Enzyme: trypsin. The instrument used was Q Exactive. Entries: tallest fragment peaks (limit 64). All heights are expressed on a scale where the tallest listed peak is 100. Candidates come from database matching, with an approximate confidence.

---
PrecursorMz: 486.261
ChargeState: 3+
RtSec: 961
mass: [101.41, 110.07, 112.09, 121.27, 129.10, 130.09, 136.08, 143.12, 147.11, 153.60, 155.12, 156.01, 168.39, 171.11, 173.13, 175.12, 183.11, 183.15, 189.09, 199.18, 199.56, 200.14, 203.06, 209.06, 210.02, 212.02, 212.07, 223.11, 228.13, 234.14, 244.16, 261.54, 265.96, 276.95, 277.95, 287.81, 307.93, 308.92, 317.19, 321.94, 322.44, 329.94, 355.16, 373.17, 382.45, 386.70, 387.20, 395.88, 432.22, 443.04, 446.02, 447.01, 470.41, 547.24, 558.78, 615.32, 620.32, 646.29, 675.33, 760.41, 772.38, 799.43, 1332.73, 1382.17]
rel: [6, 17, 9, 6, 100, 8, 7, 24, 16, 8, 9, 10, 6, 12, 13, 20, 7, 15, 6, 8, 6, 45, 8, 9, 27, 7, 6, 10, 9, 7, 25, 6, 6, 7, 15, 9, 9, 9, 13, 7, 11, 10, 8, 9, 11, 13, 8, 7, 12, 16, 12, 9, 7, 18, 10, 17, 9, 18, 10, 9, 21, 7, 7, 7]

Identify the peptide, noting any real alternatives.
NLLKSEPKDDAAR
Conf.: very strong, 99%

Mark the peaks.
175.12 (y1); 317.19 (y3); 432.22 (y4); 547.24 (y5); 675.33 (y6); 772.38 (y7); 386.70 (y7++); 558.78 (y10++); 615.32 (y11++); 228.13 (b2); 200.14 (a2); 112.09 (immonium R-NH3)

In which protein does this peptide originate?
DUF5069 domain-containing protein (NITMOv2_3723, A0A0K2GGM7), residues 94 to 106.